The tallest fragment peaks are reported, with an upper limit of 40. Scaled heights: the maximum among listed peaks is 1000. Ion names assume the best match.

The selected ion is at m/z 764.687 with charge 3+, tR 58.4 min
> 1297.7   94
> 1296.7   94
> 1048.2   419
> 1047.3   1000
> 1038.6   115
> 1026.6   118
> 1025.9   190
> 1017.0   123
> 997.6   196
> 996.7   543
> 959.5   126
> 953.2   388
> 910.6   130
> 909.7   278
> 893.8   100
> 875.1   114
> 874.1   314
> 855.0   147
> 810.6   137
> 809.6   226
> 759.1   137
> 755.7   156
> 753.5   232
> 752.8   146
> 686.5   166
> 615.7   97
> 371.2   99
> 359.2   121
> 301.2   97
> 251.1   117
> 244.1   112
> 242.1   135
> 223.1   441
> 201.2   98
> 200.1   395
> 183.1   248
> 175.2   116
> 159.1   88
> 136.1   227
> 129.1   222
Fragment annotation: 175.2 (y1 +R) | 359.2 (y3 +AL) | 959.5 (y8) | 1296.7 (y11 +SFC) | 809.6 (y14^2+ +SSF) | 874.1 (y15^2+ +E) | 909.7 (y16^2+ +A) | 953.2 (y17^2+ +S) | 996.7 (y18^2+ +S) | 1047.3 (y19^2+ +T) | 200.1 (b2 +AQ) | 301.2 (b3 +T) | 615.7 (b12^2+) | 183.1 (b2-NH3) | 371.2 (b4-NH3) | 759.1 (prec-H2O^3+) | 1297.7 (y11 isotope)
Assignment: AQTSSAESSFSFCKEEVDALR
Est. probability: 99%
Molecular formula: C96H150N26O37S | Calculated monoisotopic mass: 2291.0376 Da | Matched intensity: 53% | Bond coverage: 11 of 20 | Taxon: Mus musculus | Residues the ladder does not order: A1-Q2, S8-F10, S11-F12, K14-D18, A19-L20

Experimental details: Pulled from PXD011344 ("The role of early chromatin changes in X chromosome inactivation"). The analysed material came from Mus musculus. The sample: strain: TX1072 female embryonic stem cell line or derived clone; material: embryonic stem cell nuclear extract; extract: anti-FLAG immunoprecipitation, on-bead digest. Proteins were proteolysed with trypsin. The instrument was Orbitrap Fusion, and the fragmentation method was HCD. Fragment m/z values are accurate only to about 0.5.